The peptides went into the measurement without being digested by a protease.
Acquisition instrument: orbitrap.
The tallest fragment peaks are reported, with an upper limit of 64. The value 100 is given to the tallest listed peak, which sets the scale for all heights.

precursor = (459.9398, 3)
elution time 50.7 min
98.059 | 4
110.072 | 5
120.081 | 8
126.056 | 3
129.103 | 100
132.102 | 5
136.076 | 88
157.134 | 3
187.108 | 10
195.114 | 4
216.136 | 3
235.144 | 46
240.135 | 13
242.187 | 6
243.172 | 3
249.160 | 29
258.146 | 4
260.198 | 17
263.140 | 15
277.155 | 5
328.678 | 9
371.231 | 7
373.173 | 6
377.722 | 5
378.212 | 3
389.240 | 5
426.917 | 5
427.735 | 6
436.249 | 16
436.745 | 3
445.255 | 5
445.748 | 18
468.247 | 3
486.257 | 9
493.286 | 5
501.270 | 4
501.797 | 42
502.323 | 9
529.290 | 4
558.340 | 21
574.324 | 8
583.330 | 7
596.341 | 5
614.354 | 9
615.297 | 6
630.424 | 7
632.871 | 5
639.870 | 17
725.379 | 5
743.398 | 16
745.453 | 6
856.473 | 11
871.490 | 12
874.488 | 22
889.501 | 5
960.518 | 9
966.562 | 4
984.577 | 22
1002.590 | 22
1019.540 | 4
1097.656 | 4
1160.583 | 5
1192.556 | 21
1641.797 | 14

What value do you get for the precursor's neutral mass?
The m/z less the proton mass (1.00728), all multiplied by 3, is 1376.798 Da.

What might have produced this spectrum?
1) VYIKEDKLEKL: 0.99

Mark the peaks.
y1 = 132.102, imm. Y = 136.076, a2 = 235.144, internal-KE-H2O = 240.135, y2-H2O = 242.187, y2-NH3 = 243.172, internal-YI-CO = 249.160, internal-KE = 258.146, y2 = 260.198, b2 = 263.140, internal-YI = 277.155, y3-H2O = 371.231, internal-KED = 373.173, y3 = 389.240, y10+++ = 426.917, internal-IKED = 486.257, y8-NH3++ = 493.286, internal-KEDK = 501.270, y8++ = 501.797, y4 = 502.323, y9++ = 558.340, y5 = 630.424, y10++ = 639.870, y6 = 745.453, y7-H2O = 856.473, y7 = 874.488, y8-H2O = 984.577, y8 = 1002.590, y9-H2O = 1097.656